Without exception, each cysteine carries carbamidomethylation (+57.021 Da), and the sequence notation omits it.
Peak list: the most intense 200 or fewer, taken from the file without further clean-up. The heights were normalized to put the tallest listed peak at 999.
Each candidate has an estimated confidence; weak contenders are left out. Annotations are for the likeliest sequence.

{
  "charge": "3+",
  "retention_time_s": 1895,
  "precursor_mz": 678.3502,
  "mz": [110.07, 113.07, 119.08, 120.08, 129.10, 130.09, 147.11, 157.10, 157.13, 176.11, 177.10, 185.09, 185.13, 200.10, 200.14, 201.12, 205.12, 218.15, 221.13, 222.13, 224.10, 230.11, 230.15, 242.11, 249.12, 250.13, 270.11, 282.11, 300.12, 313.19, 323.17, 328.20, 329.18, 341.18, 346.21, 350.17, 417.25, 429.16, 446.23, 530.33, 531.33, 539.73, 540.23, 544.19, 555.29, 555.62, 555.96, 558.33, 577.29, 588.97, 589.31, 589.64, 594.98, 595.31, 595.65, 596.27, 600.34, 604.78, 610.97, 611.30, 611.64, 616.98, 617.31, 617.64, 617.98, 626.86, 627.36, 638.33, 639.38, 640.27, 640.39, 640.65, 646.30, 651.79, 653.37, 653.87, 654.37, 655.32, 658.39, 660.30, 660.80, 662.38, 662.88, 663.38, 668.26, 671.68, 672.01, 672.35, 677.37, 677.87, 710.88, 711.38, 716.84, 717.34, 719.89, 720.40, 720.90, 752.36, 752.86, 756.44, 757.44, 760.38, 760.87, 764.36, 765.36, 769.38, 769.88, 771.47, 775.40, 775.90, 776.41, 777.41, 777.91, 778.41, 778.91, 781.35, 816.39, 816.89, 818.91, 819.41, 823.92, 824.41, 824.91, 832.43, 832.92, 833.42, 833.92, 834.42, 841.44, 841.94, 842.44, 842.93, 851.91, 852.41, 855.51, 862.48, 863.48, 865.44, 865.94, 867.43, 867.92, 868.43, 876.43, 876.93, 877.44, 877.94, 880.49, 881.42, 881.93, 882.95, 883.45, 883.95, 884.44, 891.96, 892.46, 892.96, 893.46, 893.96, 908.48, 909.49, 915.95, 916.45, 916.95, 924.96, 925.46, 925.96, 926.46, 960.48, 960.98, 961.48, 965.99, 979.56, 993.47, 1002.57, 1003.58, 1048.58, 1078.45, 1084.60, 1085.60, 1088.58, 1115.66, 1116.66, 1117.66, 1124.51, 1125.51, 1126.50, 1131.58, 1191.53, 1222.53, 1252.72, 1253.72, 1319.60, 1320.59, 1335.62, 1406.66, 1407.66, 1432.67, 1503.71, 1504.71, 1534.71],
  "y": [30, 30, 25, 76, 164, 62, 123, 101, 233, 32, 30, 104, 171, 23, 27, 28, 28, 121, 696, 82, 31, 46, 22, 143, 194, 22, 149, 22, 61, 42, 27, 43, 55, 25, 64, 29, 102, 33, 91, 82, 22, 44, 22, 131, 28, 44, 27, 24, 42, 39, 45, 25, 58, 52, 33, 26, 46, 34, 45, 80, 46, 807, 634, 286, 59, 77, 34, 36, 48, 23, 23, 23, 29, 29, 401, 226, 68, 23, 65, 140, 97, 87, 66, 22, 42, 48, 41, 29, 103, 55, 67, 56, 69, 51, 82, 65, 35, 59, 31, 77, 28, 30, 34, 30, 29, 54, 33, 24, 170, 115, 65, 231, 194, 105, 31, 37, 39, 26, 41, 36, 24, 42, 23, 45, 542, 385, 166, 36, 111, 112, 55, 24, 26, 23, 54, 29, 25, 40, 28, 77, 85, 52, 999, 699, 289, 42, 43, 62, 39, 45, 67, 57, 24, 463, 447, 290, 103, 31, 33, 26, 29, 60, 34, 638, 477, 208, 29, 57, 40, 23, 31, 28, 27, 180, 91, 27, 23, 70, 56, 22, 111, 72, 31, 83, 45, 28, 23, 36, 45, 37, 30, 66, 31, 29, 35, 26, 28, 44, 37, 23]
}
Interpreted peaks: 147.11 (y1+ +K); 218.15 (y2+ +A); 346.21 (y3+ +Q); 417.25 (y4+ +A); 530.33 (y5+ +L); 658.39 (y6+ +Q); 771.47 (y7+ +L); 1048.58 (y9+ +YN); 653.37 (y11++ +TR); 710.88 (y12++ +D); 775.40 (y13++ +E); 832.92 (y14++ +D); 876.43 (y15++ +S); 924.96 (y16++ +P); 616.98 (y16+++); 960.48 (y17++ +A); 640.65 (y17+++); 185.13 (b2+ +LA); 1503.71 (b13+); 752.36 (b13++); 129.10 (y1-H2O+); 130.09 (y1-NH3+); 200.14 (y2-H2O+); 201.12 (y2-NH3+); 328.20 (y3-H2O+); 329.18 (y3-NH3+); 823.92 (y14-H2O++); 824.41 (y14-NH3++); 867.43 (y15-H2O++); 915.95 (y16-H2O++); 916.45 (y16-NH3++); 157.13 (a2+); 282.11 (int. PSD-H2O); 300.12 (int. PSD); 313.19 (int. QLA); 429.16 (int. PSDE); 544.19 (int. PSDED); 531.33 (y5+ isotope); 617.31 (y16+++ isotope); 617.64 (y16+++ 2nd isotope); 617.98 (y16+++ 3rd isotope); 653.87 (y11++ isotope); 654.37 (y11++ 2nd isotope); 711.38 (y12++ isotope); 752.86 (b13++ isotope); 775.90 (y13++ isotope); 776.41 (y13++ 2nd isotope); 824.91 (y14-NH3++ isotope); 833.42 (y14++ isotope); 833.92 (y14++ 2nd isotope); 834.42 (y14++ 3rd isotope); 867.92 (y15-H2O++ isotope); 868.43 (y15-H2O++ 2nd isotope); 876.93 (y15++ isotope); 877.44 (y15++ 2nd isotope); 877.94 (y15++ 3rd isotope); 916.95 (y16-NH3++ isotope); 925.46 (y16++ isotope); 925.96 (y16++ 2nd isotope); 926.46 (y16++ 3rd isotope); 960.98 (y17++ isotope); 961.48 (y17++ 2nd isotope); 1504.71 (b13+ isotope)
Plausible peptides:
1) LAPSDEDTRYNLQLAQAK	99%
Calculated mass: 2032.0225 Da | Mass error: +3.1 ppm | Intensity explained: 53% | Cleavages seen: 15 of 17 | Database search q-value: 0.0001 | Stretches of unproven order: T8-R9, Y10-N11
Further peaks fit a co-eluting peptide: TFTQDDAHLFVRPEQVK [z=3] - 249.12 (b2+); 350.17 (b3+); 600.34 (y5+); 756.44 (y6+); 855.51 (y7+); 1002.57 (y8+); 1115.66 (y9+); 1252.72 (y10+)

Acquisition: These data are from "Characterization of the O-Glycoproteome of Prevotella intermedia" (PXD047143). Taxon: Prevotella intermedia ATCC 25611 = DSM 20706. Sample details: strain: ATCC 25611. The peptides come from proteins digested with trypsin. Which instrument? Orbitrap Fusion Lumos.